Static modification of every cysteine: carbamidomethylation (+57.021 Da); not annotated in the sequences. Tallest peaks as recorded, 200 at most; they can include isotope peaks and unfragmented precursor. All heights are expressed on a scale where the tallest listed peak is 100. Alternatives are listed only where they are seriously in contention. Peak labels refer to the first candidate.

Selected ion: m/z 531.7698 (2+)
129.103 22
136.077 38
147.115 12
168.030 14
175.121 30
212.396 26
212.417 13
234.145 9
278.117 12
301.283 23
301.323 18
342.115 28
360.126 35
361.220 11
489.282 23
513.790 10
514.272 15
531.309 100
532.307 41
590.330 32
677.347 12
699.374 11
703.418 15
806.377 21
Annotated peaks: y1 +R = 175.121 | y3 +SV = 361.220 | y4 +Q = 489.282 | y5 +T = 590.330 | y6 +L = 703.418 | b3 +[Gln->pyro-Glu]-QTM[Oxidation] = 360.126 | b3-18 = 342.115
Top hit: [Gln->pyro-Glu]-QTM[Oxidation]LTQSVR
P(correct): 0.99
Modifications: cyclisation to pyroglutamate on the N-terminus and oxidation on M3
Calculated mass: 1061.5175 Da
Intensity explained: 30%
From protein: Cartilage intermediate layer protein 1 (CILP, O75339)
Residues: 23-31
Taxon: Homo sapiens
Measured neutral mass: 1061.525 Da

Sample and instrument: The biological material was derived from Homo sapiens. Sample conditions: material: explant culture medium; clinical group: normal (Collins grade 0-1); treatment: no treatment; time: pooled medium days 3-21; medium: low-glucose phenol red-free DMEM. The proteins were cleaved with trypsin. Instrument: Q Exactive HF-X, HCD.